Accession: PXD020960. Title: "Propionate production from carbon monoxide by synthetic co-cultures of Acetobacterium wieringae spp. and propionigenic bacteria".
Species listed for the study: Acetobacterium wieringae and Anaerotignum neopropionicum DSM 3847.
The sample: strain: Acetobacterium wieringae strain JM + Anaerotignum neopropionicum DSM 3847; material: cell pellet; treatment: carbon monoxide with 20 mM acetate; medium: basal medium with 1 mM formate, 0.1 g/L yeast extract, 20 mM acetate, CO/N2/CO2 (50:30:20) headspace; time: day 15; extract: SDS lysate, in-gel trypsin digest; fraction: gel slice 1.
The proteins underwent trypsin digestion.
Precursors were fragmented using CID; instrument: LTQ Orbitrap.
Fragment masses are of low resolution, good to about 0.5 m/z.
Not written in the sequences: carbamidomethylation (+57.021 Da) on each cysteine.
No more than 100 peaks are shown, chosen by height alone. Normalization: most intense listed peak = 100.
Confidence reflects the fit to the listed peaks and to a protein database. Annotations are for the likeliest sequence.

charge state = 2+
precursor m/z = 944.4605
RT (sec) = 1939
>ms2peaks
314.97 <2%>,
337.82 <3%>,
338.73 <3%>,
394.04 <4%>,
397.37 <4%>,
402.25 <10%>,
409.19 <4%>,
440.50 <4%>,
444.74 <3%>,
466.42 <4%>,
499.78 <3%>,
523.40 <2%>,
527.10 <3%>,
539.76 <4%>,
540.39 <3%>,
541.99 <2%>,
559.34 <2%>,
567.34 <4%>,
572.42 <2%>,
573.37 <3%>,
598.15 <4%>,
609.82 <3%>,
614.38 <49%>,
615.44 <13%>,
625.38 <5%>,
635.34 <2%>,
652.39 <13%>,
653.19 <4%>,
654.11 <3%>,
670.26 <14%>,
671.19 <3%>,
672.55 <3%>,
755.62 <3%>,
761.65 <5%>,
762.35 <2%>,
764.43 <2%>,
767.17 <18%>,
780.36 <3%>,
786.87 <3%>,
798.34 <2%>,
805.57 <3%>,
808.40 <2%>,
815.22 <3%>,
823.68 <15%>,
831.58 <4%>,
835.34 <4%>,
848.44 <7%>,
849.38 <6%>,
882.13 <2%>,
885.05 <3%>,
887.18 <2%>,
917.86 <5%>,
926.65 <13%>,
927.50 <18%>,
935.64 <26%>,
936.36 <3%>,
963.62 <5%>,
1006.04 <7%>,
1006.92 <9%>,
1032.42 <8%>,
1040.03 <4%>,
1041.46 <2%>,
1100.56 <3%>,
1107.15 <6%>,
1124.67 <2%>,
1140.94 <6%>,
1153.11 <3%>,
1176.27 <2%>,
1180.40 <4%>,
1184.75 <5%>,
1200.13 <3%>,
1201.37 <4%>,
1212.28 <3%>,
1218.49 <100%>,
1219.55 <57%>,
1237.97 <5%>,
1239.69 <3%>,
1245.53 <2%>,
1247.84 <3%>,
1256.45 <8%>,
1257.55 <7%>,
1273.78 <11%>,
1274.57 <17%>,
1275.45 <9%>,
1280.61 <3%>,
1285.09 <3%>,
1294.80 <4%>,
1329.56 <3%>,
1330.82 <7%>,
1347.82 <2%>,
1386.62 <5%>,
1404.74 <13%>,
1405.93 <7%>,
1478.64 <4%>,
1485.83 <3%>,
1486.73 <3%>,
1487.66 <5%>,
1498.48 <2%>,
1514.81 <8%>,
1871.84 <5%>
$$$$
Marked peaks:
- 402.25: y4
- 614.38: y6
- 848.44: y8
- 1218.49: y12
- 1404.74: y14
- 823.68: y16^2
- 670.26: b6
- 1274.57: b12
- 1486.73: b14
- 1329.56: y13-H2O
- 1386.62: y14-H2O
- 1514.81: y15-H2O
- 466.42: b4-H2O
- 523.40: b5-H2O
- 652.39: b6-H2O
- 936.36: b9-NH3
- 1256.45: b12-H2O
- 767.17: b7 or y15^2
- 615.44: y6 iso1
- 671.19: b6 iso1
- 1219.55: y12 iso1
- 1275.45: b12 iso1
- 1405.93: y14 iso1
Assignment: ELIQGEPDASSFPN[+0.9840]GGLR, 0.98
Chemical formula: C81H126N22O30
Calculated monoisotopic mass: 1886.9010 Da
Mass error: +2.9 ppm
From protein: Glutamine synthetase (glnA_1, A0A136WDX0)
Location: 100-117
Protein's organism: Anaerotignum neopropionicum
Precursor neutral mass: 1886.906 Da
Order taken from the database: E1-L2, I3-Q4, G5-E6, P7-S10, S11-F12, P13-N14, G15-R18